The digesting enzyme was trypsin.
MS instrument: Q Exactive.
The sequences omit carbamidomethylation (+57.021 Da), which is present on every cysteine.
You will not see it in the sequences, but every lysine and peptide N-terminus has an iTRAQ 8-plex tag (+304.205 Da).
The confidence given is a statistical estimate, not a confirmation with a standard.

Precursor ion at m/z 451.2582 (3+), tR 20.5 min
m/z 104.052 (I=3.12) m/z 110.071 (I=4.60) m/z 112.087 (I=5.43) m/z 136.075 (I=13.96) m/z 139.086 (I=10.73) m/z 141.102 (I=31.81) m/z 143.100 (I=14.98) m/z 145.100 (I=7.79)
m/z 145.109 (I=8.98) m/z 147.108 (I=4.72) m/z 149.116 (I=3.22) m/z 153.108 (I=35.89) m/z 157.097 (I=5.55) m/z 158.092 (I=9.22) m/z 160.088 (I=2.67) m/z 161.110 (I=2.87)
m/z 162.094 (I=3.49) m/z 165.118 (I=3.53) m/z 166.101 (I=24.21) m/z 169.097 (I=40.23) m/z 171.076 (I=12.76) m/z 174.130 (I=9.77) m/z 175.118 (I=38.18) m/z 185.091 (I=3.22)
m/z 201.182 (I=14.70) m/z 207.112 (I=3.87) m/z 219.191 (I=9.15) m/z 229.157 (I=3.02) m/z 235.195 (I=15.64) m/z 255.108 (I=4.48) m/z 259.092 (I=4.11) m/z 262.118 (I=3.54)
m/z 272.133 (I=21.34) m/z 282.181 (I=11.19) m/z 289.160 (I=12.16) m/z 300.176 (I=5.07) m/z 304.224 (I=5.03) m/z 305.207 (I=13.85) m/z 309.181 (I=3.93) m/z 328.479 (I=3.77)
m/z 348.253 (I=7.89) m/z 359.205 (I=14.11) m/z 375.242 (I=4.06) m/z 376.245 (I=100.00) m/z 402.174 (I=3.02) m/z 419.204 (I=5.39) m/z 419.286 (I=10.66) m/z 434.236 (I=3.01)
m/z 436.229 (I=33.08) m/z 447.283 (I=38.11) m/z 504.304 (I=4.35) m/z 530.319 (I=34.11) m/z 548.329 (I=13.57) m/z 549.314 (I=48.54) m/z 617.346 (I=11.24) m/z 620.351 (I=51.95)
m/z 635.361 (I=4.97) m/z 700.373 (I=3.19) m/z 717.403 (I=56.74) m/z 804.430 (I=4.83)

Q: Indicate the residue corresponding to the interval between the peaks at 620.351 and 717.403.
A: Subtraction gives 97.052, which matches the residue mass of proline (P) (97.053).

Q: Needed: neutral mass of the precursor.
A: Applying (m/z − 1.00728) × 3 yields 1350.753 Da.

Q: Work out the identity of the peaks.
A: 376.245 (b1); 717.403 (y6); 620.351 (y5); 549.314 (y4); 169.097 (internal PA); 175.118 (y1); 447.283 (b2); 530.319 (b3-H2O); 436.229 (y3); 141.102 (internal PA-CO); 272.133 (y2-NH3); 359.205 (y6 2+); 548.329 (b3); 289.160 (y2); 617.346 (b4-H2O); 282.181 (internal PAL); 419.286 (a2); 158.092 (y1-NH3); 348.253 (a1); 157.097 (internal SP-CO); 112.087 (imm R-NH3); 419.204 (y3-NH3); 635.361 (b4); 804.430 (y7); 262.118 (internal FN); 185.091 (internal SP); 700.373 (y6-NH3)

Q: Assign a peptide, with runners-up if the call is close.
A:
#1 AATSPALFNR (high, 99%)